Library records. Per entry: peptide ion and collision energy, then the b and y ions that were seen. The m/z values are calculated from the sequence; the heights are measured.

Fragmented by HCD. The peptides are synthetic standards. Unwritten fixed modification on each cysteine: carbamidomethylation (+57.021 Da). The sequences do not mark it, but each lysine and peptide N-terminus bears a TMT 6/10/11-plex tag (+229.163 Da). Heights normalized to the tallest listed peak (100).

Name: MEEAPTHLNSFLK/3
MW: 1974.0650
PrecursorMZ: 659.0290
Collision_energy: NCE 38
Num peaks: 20
361.21 16 b1
376.28 100 y1
489.36 65 y2
490.25 36 b2
513.25 60 b7^2+
544.33 10 y7^2+
569.79 13 b8^2+
619.30 53 b3
636.43 32 y3
643.38 7 y9^2+
670.33 5 b10^2+
678.90 4 y10^2+
690.33 97 b4
723.46 46 y4
787.39 13 b5
837.50 88 y5
888.43 96 b6
950.59 35 y6
1025.49 8 b7
1087.65 5 y7

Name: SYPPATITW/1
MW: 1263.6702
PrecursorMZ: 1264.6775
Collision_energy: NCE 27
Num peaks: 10
317.20 6 b1
480.27 37 b2
577.32 8 b3
688.37 3 y6
745.41 16 b5
785.42 100 y7
846.46 30 b6
948.48 15 y8
959.54 42 b7
1060.59 43 b8